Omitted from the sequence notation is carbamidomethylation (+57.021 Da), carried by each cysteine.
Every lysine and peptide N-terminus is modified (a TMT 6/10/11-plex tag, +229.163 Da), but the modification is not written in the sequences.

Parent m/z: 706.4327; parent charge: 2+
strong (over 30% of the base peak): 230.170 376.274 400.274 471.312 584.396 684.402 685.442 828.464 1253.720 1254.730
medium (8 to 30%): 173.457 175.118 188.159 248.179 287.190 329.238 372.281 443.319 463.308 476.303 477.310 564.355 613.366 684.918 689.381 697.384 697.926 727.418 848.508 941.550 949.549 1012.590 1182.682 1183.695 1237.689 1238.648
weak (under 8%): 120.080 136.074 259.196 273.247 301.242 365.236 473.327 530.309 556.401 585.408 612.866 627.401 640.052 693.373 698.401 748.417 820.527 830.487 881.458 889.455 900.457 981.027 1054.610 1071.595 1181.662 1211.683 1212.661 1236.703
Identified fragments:
ion	m/z
y1	376.27
y2	463.31
y3	564.36
y4	727.42
y5	828.46
y6	941.55
y7	1012.59
b1	287.19
b2	400.27
b3	471.31
b4	584.40
b5	685.44
b6	848.51
b7	949.55
b6-H2O	830.49
a1	259.20
a2	372.28
a3	443.32
a4	556.40
immonium Y	136.07
intact tag	230.17
Match: GLAITYTSK (99%)
Calculated mass: 1410.8488 Da; Error: +1.4 ppm; Matched intensity: 54%; Bond coverage: 8 of 8; Neutral mass: 1410.851 Da

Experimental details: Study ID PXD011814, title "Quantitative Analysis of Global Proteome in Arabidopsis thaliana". The sample originates from Arabidopsis thaliana. Recorded for this sample: material: seedling. enzyme=trypsin. Mass spectrometer: Q Exactive. Fragmentation method: HCD.